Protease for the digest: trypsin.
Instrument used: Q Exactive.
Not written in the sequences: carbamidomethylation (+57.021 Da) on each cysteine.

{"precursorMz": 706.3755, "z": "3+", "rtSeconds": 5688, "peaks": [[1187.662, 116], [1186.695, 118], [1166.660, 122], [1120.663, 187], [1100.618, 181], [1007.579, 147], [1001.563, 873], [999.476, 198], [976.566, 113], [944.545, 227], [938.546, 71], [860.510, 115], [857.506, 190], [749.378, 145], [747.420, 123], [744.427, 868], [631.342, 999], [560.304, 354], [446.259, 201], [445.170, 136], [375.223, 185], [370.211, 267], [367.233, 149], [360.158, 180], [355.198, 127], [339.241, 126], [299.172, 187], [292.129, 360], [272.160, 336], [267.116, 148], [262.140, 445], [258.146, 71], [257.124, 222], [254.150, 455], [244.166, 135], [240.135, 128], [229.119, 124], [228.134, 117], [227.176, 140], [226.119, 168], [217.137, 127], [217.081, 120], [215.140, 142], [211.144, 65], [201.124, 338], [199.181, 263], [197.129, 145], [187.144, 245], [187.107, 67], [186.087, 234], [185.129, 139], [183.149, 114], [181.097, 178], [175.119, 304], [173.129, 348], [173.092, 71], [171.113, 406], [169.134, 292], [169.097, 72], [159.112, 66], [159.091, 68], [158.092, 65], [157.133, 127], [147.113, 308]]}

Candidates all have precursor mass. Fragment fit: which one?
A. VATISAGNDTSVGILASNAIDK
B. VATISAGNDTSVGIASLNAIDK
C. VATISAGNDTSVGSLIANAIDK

Result: C, VATISAGNDTSVGSLIANAIDK. Counting the matched b and y ions gives 11 for A, 11 for B and 14 for C.

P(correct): 0.99
Matched peaks: 631.342 -> y6, 1001.563 -> y10, 744.427 -> y7, 254.150 -> b3-H2O, 262.140 -> y2, 171.113 -> b2, 560.304 -> y5, 173.129 -> int IS-CO, 201.124 -> int IS, 272.160 -> b3, 147.113 -> y1, 370.211 -> int IANA, 199.181 -> int LI-CO, 187.144 -> int TI-CO, 186.087 -> int AN, 944.545 -> y9, 257.124 -> int ANA, 446.259 -> y4, 999.476 -> b11-H2O, 857.506 -> y8, 299.172 -> int IAN, 375.223 -> y3, 1100.618 -> y11, 367.233 -> b4-H2O, 197.129 -> int TI-H2O, 215.140 -> int TI, 227.176 -> int LI, 185.129 -> int IA, 244.166 -> a3, 240.135 -> int GSL-H2O, 157.133 -> int IA-CO, 229.119 -> int ID, 217.081 -> int DT, 1187.662 -> y12, 169.097 -> int SV-H2O, 173.092 -> int AT, 258.146 -> int GSL, 187.107 -> int SV, 159.112 -> int SV-CO, 158.092 -> int AN-CO